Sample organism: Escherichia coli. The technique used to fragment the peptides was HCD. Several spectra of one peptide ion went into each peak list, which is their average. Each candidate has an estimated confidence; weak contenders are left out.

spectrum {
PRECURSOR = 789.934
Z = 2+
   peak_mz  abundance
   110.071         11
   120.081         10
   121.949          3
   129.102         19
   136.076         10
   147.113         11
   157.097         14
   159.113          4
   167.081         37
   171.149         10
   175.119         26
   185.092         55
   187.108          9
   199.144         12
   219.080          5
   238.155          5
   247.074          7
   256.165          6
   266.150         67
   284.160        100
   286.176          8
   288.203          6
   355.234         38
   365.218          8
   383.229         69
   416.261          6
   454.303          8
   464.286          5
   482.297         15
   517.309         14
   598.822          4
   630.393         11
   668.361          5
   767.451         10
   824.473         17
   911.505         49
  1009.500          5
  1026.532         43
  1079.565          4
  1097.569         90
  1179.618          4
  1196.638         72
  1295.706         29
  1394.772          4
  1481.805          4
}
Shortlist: {"PSVVVADSGHLTQLR": 0.99}
Modifications: none
Monoisotopic mass: 1577.8526 Da
Share of listed intensity explained: 93%
Backbone bonds with an ion: 14 of 14
Protein: Lipopolysaccharide export system permease protein LptF (lptF, P0AF98)
Protein's organism: Escherichia coli
Peak labels: [(110.071, "immonium H"), (157.097, "a2"), (159.113, "int. SV-CO"), (167.081, "b2-H2O"), (171.149, "int. VV-CO"), (175.119, "y1"), (185.092, "b2"), (187.108, "int. SV"), (199.144, "int. VV"), (256.165, "a3"), (266.150, "b3-H2O"), (284.160, "b3"), (286.176, "int. SVV"), (288.203, "y2"), (355.234, "a4"), (365.218, "b4-H2O"), (383.229, "b4"), (416.261, "y3"), (454.303, "a5"), (464.286, "b5-H2O"), (482.297, "b5"), (517.309, "y4"), (598.822, "y11++"), (630.393, "y5"), (668.361, "b7"), (767.451, "y6"), (824.473, "y7"), (911.505, "y8"), (1009.500, "y9-NH3"), (1026.532, "y9"), (1079.565, "y10-H2O"), (1097.569, "y10"), (1179.618, "y11-NH3"), (1196.638, "y11"), (1295.706, "y12"), (1394.772, "y13"), (1481.805, "y14")]